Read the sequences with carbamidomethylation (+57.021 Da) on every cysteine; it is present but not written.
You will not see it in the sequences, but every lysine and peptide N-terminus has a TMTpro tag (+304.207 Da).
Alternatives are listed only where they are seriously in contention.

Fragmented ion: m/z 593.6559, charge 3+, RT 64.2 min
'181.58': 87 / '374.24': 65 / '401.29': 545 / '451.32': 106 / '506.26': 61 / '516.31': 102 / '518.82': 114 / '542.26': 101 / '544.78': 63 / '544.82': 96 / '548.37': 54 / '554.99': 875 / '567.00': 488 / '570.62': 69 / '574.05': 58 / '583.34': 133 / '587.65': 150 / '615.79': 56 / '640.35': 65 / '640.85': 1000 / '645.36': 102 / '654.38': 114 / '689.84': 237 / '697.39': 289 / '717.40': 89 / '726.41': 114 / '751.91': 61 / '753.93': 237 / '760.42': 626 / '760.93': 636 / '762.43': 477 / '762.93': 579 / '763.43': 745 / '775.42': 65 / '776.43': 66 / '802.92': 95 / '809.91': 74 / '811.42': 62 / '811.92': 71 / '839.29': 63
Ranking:
#1 S[Phospho]KTEEDILR: 95%
Modified residues: phosphorylation on S1
Molecular formula: C61[13C]14H130N15[15N]4O27P
Theoretical neutral mass: 1777.9472 Da
Error: -0.8 ppm
Matched intensity: 34%
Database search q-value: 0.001
Species: Mus musculus
Observed mass: 1777.946 Da
Order taken from the database: K2-E4
Interpreted peaks:
m/z 401.29: y3+
m/z 516.31: y4+
m/z 518.82: b4-H3PO4++
m/z 583.34: b5-H3PO4++
m/z 587.65: precursor-H2O+++
m/z 640.85: b6-H3PO4++
m/z 645.36: y5+
m/z 654.38: y8++
m/z 689.84: b6++
m/z 697.39: b7-H3PO4++
m/z 753.93: b8-H3PO4++
m/z 802.92: b8++

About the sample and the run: In terms of species, the sample is from Mus musculus. The study asks how the Parkinson's disease-linked LRRK2 G2019S variant, and a kinase-dead D1994A mutant, change LRRK2 substrate phosphorylation in mouse bone marrow-derived macrophages after lysosomal damage. Wild-type and mutant macrophages, untreated or treated with LLOMe, were compared by TMTpro 16-plex proteomics and phosphoproteomics with four replicates per condition. Sample conditions: material: bone marrow-derived macrophages. Peptides were produced with trypsin as the protease. Instrument used: Orbitrap Eclipse. Fragmentation used: CID.